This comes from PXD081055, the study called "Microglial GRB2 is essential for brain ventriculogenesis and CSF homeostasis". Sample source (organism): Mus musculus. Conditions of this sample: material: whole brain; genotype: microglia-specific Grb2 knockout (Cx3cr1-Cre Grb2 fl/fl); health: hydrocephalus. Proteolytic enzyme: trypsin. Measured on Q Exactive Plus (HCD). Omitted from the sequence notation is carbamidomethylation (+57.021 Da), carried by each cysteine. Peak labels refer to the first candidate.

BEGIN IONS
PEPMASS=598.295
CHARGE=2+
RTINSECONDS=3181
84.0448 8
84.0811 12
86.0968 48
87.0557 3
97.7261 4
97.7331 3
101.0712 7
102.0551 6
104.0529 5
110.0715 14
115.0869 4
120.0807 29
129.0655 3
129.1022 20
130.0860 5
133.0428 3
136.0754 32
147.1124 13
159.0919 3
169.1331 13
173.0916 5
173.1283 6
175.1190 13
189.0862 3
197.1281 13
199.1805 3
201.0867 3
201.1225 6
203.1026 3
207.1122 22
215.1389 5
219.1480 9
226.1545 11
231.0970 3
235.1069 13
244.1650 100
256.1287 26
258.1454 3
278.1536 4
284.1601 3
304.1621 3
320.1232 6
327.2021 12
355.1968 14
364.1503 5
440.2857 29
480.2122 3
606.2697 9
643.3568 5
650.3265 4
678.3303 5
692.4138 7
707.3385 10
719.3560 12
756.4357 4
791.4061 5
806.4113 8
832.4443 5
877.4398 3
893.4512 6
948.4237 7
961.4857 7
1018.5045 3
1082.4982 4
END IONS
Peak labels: 84.04 immonium E-18 | 84.08 immonium K-17 | 86.10 immonium L/I | 87.06 immonium N | 102.06 immonium E | 129.10 y1-18 | 130.09 y1-17 | 136.08 immonium Y | 147.11 y1 | 207.11 a2 | 235.11 b2 | 258.15 y2-18 | 364.15 b3 | 606.27 y5 | 719.36 y6 | 791.41 b7 | 832.44 y7 | 961.49 y8
Candidate: AYEILSNEEK (prob. 0.90); or ISGM(+15.99)IDLDTSK (prob. 0.05)
More than one peptide fits the precursor and some of the fragments.
Chemical formula: C52H82N12O20; Share of listed intensity explained: 34%; Backbone bonds with an ion: 6 of 9